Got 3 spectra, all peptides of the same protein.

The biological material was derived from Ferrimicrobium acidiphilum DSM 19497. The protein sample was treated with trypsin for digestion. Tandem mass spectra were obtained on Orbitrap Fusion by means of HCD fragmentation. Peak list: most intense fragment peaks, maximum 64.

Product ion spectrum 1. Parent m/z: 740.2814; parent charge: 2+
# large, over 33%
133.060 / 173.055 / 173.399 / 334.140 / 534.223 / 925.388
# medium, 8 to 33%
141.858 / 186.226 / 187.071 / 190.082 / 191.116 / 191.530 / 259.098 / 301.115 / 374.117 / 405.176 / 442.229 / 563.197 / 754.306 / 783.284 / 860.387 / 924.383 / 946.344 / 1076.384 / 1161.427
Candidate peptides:
* DAFAEYGYDEEGN	0.99
Fragment ions: 133.060: y1, 190.082: y2, 563.197: y5, 783.284: y7, 946.344: y8, 187.071: b2, 334.140: b3, 405.176: b4, 534.223: b5, 754.306: b7, 1161.427: b10, 173.055: y2-NH3, 301.115: y3-H2O, 374.117: internal DEE

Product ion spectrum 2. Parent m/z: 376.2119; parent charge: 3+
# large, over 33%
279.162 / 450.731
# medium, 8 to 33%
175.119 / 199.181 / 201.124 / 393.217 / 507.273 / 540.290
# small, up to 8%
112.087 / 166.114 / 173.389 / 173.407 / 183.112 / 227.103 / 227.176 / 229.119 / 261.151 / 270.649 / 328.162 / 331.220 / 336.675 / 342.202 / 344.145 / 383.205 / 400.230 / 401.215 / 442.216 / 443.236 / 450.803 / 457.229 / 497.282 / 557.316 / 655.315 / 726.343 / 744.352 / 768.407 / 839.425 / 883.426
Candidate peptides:
* IIDLDPQ[Deamidated]RR	0.99
Fragment ions: 175.119: y1, 331.220: y2, 166.114: y2++, 557.316: y4, 279.162: y4++, 336.675: y5++, 393.217: y6++, 450.731: y7++, 507.273: y8++, 227.176: b2, 342.202: b3, 443.236: y3-NH3, 540.290: y4-NH3, 270.649: y4-NH3++, 655.315: y5-NH3, 328.162: y5-NH3++, 768.407: y6-NH3, 883.426: y7-NH3, 442.216: y7-NH3++, 199.181: a2, 201.124: internal ID-CO, 227.103: internal PQ[Deamidated], 229.119: internal ID, 344.145: internal DLD, 383.205: internal PQ[Deamidated]R, 457.229: internal IDLD, 112.087: immonium R-NH3

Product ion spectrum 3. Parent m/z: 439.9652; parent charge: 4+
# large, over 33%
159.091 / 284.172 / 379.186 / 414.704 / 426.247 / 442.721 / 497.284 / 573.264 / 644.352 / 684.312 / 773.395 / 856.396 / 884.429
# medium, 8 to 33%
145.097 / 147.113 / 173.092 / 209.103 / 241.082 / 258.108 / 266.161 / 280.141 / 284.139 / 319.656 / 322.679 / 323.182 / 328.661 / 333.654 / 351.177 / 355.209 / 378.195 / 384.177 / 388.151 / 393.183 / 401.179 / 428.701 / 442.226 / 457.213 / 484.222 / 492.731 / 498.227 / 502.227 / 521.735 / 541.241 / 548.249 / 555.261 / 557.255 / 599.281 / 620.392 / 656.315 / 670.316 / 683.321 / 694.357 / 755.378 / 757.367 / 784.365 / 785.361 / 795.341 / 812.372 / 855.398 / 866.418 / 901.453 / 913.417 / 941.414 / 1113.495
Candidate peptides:
* ATQ[Deamidated]RDPWQEFAAAHK	0.95
Fragment ions: 147.113: y1, 284.172: y2, 355.209: y3, 426.247: y4, 497.284: y5, 644.352: y6, 322.679: y6++, 773.395: y7, 901.453: y8, 173.092: b2, 573.264: b5, 670.316: b6, 856.396: b7, 428.701: b7++, 492.731: b8++, 1113.495: b9, 557.255: b9++, 266.161: y2-H2O, 755.378: y7-H2O, 378.195: y7-H2O++, 884.429: y8-NH3, 442.226: y8-H2O++, 442.721: y8-NH3++, 784.365: y13-NH3++, 484.222: b8-NH3++, 548.249: b9-H2O++, 145.097: a2, 209.103: internal AH, 258.108: internal QE, 280.141: internal AAH, 284.139: internal PW, 351.177: internal AAAH, 401.179: internal Q[Deamidated]RD, 502.227: internal TQ[Deamidated]RD, 541.241: internal PWQE, 159.091: immonium W

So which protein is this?
30S ribosomal protein S1 (rpsA, A0A0D8FSJ1).

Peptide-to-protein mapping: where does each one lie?
ATQRDPWQEFAAAHK (285-299), IIDLDPQRR (355-363), DAFAEYGYDEEGN (384-396).

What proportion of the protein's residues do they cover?
That is 37 of 414 residues, so 9%.